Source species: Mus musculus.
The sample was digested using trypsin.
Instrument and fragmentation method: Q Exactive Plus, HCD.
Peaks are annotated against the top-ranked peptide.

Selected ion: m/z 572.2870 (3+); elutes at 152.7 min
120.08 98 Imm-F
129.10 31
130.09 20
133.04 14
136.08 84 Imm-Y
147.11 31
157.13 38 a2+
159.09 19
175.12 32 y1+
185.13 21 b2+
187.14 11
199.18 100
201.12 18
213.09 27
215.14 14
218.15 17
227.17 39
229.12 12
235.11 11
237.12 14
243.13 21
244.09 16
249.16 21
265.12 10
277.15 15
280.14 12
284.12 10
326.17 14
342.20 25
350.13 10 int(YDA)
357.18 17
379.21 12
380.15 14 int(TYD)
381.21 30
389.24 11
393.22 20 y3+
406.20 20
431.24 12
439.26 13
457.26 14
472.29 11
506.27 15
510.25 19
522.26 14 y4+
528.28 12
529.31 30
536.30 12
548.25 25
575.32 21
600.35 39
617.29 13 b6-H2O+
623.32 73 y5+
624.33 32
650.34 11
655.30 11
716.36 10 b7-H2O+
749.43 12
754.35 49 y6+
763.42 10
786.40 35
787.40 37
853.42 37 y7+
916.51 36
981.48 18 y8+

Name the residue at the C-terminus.
The residue is arginine (R).

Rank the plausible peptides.
#1 ALTYDAVQVMTEAFR | very strong, 99%